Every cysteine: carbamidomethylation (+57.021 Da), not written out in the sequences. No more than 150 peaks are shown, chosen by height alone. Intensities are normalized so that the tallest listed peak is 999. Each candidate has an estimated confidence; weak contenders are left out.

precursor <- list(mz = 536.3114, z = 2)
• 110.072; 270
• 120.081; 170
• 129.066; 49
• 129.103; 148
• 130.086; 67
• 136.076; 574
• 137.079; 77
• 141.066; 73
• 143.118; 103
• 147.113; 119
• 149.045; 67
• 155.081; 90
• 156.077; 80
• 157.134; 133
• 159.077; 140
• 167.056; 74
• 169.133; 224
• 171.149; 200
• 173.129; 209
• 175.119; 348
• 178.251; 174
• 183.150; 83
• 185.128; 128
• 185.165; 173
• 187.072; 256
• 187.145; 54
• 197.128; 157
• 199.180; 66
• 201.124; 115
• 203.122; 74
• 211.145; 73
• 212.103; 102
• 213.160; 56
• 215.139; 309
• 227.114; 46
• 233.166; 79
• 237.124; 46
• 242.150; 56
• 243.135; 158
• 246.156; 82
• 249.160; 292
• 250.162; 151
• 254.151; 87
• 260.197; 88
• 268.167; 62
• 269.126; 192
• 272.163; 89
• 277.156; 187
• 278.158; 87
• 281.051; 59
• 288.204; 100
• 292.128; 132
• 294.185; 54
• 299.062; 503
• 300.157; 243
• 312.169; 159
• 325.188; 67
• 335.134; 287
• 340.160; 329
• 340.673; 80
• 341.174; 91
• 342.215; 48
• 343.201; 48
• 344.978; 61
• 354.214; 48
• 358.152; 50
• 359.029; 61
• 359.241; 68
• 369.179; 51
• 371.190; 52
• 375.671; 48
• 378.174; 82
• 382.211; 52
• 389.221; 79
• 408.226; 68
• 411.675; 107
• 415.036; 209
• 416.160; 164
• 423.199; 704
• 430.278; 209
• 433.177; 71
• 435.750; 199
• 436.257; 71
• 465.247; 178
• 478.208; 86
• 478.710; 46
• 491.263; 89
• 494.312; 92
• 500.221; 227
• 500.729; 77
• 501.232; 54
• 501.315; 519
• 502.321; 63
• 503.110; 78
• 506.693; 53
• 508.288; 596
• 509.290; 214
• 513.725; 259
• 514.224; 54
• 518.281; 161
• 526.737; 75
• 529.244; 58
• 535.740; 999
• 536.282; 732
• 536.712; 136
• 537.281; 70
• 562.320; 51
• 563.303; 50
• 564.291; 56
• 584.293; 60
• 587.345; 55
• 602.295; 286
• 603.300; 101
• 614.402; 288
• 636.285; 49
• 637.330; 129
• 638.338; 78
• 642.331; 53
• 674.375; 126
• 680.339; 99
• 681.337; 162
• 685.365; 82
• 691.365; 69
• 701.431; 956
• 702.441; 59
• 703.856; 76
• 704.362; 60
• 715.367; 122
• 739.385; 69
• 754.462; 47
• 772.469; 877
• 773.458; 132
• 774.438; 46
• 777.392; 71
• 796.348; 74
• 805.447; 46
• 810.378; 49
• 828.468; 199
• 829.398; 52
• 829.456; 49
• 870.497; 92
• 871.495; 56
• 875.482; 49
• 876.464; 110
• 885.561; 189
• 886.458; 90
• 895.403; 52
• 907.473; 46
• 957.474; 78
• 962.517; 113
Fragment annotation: 701.431 -> y7, 772.469 -> y8, 501.315 -> y5, 175.119 -> y1, 614.402 -> y6, 187.072 -> b2, 300.157 -> b3, 430.278 -> y4, 885.561 -> y9, 159.077 -> a2, 272.163 -> a3, 246.156 -> y2, 359.241 -> y3, 502.321 -> y5 13C, 702.441 -> y7 13C, 371.190 -> b4, 343.201 -> a4, 342.215 -> y3-NH3, 754.462 -> y8-H2O
Proposed peptides:
- GEIASLAAIAR, 99%
PTMs: none
Molecular formula: C46H82N14O15
Intensity explained: 21%
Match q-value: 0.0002

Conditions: This one is from Moorella thermoacetica ATCC 39073. Experimental condition: strain: ATCC 39073. The digest was prepared with trypsin. The peptide ions were fragmented by HCD; the mass spectrometer was Orbitrap Fusion Lumos.